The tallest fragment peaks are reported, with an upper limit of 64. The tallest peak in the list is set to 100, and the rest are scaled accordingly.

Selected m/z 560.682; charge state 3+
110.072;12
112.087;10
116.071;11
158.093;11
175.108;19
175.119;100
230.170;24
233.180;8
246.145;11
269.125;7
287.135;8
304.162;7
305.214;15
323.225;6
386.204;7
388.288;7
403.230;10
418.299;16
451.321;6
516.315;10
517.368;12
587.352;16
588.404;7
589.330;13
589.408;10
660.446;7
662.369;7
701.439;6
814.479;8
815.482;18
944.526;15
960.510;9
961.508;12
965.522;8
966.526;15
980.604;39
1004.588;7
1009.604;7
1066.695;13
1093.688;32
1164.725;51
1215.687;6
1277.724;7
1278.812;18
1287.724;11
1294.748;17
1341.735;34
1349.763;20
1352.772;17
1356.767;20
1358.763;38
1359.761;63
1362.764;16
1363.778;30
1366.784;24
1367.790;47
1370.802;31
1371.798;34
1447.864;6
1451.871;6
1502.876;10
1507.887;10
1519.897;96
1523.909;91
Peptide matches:
1. [TMTpro]-K[TMTpro]ENIAIVER 99%
Molecular formula: C62[13C]14H132N16[15N]4O21; Observed mass: 1679.024 Da; Residues the ladder does not order: K1-E2
Annotated peaks: Imm-R-17 (112.087); y1-17 (158.093); y1 (175.119); y2-17 (287.135); y2 (304.162); cleaved tag (305.214); y3-17 (386.204); y3 (403.230); y4 (516.315); y5 (587.352); y7 (814.479); b3 (980.604); b4 (1093.688); b5 (1164.725)

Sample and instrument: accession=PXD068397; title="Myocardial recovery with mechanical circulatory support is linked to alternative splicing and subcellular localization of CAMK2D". Sample: Homo sapiens. Protein cleavage by trypsin. Spectra were acquired on Q Exactive HF-X. Fragment m/z values are singly charged equivalents where a charge could be assigned, and as recorded otherwise.